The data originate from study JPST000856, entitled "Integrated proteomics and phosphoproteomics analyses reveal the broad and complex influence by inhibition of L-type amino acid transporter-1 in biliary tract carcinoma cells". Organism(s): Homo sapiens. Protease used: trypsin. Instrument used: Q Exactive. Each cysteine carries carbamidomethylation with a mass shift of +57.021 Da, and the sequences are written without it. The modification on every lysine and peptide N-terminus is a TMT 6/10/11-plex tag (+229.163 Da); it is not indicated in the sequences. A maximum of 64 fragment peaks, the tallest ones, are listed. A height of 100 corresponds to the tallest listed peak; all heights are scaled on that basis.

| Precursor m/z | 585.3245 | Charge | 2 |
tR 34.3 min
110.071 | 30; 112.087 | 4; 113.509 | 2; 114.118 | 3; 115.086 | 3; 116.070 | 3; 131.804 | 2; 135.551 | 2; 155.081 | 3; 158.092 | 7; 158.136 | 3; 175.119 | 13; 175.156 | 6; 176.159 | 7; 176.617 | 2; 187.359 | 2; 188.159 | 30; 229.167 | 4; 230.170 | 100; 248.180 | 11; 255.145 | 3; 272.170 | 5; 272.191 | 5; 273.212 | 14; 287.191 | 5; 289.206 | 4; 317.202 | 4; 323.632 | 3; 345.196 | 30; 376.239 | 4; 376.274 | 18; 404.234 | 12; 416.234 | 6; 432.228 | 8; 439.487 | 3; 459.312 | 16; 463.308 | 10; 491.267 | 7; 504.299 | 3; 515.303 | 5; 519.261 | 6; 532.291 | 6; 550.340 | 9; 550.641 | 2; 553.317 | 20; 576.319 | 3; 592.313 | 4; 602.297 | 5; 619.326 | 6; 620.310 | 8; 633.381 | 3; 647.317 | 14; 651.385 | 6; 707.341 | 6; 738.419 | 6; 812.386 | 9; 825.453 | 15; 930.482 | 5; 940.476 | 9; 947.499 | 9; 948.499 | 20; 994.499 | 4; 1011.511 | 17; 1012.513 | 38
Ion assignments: 376.274 (y1 +K), 463.308 (y2 +S), 550.340 (y3 +S), 651.385 (y4 +T), 738.419 (y5 +S), 825.453 (y6 +S), 345.196 (b1 +D), 432.228 (b2 +S), 519.261 (b3 +S), 620.310 (b4 +T), 707.341 (b5 +S), 633.381 (y4-H2O), 602.297 (b4-H2O), 317.202 (a1), 404.234 (a2), 491.267 (a3), 592.313 (a4), 576.319 (prec-H2O(2+)), 230.170 (intact tag)
Candidates: {"DSSTSSK": 0.99}
Mods: only the fixed ones | Formula: C42[13C]8H86N10[15N]2O19 | Calculated mass: 1168.6341 Da | Precursor error: +0.3 ppm | Intensity explained: 41% | Taxon: Homo sapiens | Precursor neutral mass: 1168.634 Da